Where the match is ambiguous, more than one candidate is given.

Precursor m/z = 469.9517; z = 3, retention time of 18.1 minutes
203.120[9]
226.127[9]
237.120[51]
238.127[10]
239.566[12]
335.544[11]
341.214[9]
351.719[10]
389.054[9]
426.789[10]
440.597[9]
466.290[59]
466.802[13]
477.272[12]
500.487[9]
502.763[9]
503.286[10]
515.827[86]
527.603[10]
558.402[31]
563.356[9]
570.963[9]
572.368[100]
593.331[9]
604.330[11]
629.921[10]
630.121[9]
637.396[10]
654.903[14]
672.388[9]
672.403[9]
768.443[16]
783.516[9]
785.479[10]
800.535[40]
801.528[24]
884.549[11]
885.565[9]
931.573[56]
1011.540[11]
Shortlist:
#1 TYLVMNKGKLLK - good, 90%
Monoisotopic mass: 1406.8319 Da
Bonds covered: 5 of 11
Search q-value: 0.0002
Assigned peaks:
203.120[9] (unassigned)
226.127[9] (unassigned)
237.120[51] (a2)
238.127[10] (unassigned)
239.566[12] (unassigned)
335.544[11] (unassigned)
341.214[9] (unassigned)
351.719[10] (unassigned)
389.054[9] (unassigned)
426.789[10] (unassigned)
440.597[9] (unassigned)
466.290[59] (y8^2+)
466.802[13] (unassigned)
477.272[12] (b4)
500.487[9] (unassigned)
502.763[9] (unassigned)
503.286[10] (unassigned)
515.827[86] (y9^2+)
527.603[10] (unassigned)
558.402[31] (y5)
563.356[9] (unassigned)
570.963[9] (unassigned)
572.368[100] (y10^2+)
593.331[9] (unassigned)
604.330[11] (unassigned)
629.921[10] (unassigned)
630.121[9] (unassigned)
637.396[10] (unassigned)
654.903[14] (unassigned)
672.388[9] (unassigned)
672.403[9] (unassigned)
768.443[16] (unassigned)
783.516[9] (y7-NH3)
785.479[10] (unassigned)
800.535[40] (y7)
801.528[24] (unassigned)
884.549[11] (unassigned)
885.565[9] (unassigned)
931.573[56] (y8)
1011.540[11] (unassigned)

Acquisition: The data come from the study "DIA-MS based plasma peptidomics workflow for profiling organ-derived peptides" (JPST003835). The sample comes from Mus musculus. Sample conditions: material: kidney; extract: endogenous peptide extract. Sample preparation did not include digestion with a protease. Mass spectrometer used: timsTOF HT.